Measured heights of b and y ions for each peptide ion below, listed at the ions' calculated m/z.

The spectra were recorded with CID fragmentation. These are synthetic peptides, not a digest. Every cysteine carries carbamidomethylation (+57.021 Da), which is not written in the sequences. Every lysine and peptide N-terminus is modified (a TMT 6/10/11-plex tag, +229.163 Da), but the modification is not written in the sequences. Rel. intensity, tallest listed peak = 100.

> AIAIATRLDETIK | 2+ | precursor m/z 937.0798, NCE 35
301.207 13 b1
376.276 90 y1
414.291 17 b2
474.284 3 y6²⁺
485.328 20 b3
489.360 17 y2
577.858 13 b9²⁺
590.407 27 y3
598.413 20 b4
602.859 3 y8²⁺
642.380 3 b10²⁺
669.450 13 b5
692.904 10 b11²⁺
694.919 3 y10²⁺
719.450 77 y4
730.438 10 y11²⁺
749.446 10 b12²⁺
770.497 10 b6
786.980 7 y12²⁺
834.477 17 y5
926.598 13 b7
947.561 13 y6
1039.682 10 b8
1103.662 3 y7
1154.709 100 b9
1204.710 7 y8
1275.747 13 y9
1283.752 20 b10
1384.800 7 b11
1388.831 10 y10
1459.868 10 y11
1497.884 23 b12
1572.952 13 y12

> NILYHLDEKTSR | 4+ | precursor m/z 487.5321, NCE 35
175.119 3 y1
344.213 3 b1
360.732 10 y4²⁺
363.199 1 y3
405.561 51 y8³⁺
425.253 22 y5²⁺
435.755 32 b5²⁺
457.297 24 b2
459.916 15 y9³⁺
482.767 15 y6²⁺
492.297 1 b6²⁺
528.977 5 b9³⁺
539.309 100 y7²⁺
549.811 32 b7²⁺
562.659 3 b10³⁺
570.381 31 b3
591.670 3 b11³⁺
607.838 59 y8²⁺
614.332 2 b8²⁺
689.370 32 y9²⁺
733.445 37 b4
745.912 1 y10²⁺

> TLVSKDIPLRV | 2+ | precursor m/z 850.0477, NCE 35
331.218 2 b1
444.302 5 b2
484.324 11 y4
543.370 4 b3
551.847 10 b6²⁺
597.408 80 y5
608.389 3 b7²⁺
628.400 2 y9²⁺
630.402 2 b4
656.916 1 b8²⁺
684.942 5 y10²⁺
712.435 3 y6
713.458 4 b9²⁺
791.508 23 b10²⁺
987.660 3 b5
1069.693 2 y7
1102.687 100 b6
1156.725 7 y8
1215.771 13 b7
1255.794 4 y9
1368.878 3 y10
1425.908 1 b9